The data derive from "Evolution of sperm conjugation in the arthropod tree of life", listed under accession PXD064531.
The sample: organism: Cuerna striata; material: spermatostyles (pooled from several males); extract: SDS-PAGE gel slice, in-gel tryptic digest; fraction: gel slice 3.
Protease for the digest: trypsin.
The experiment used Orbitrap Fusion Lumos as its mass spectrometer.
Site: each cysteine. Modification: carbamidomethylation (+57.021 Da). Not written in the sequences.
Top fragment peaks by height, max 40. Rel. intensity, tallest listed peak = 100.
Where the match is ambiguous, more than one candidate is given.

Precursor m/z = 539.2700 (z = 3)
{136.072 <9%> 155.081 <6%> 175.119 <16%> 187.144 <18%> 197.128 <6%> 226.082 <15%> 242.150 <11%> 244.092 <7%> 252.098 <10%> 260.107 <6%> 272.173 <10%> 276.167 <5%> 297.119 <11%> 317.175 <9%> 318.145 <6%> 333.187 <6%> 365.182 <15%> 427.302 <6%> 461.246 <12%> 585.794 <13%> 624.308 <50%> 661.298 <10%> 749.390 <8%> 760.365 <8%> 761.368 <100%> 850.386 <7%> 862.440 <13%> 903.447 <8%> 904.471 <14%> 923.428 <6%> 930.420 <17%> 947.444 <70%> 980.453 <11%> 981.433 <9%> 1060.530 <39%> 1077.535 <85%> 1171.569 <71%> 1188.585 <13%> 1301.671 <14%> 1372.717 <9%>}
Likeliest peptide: ENALQLWHYQTGR (99%)
Theoretical neutral mass: 1614.7903 Da
Matched intensity: 63%
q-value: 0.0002
Source protein: Uncharacterized protein (g.5606, A0A1B6FN51)
Order not fixed by the main ion series: E1-N2, T11-G12
Peaks accounted for: 175.119: y1, 333.187: y3, 461.246: y4, 624.308: y5, 761.368: y6, 947.444: y7, 1060.530: y8, 1188.585: y9, 1301.671: y10, 1372.717: y11, 244.092: b2, 930.420: y7-NH3, 1171.569: y9-NH3, 585.794: y9-H2O 2+, 226.082: b2-H2O, 297.119: b3-H2O, 242.150: internal LQ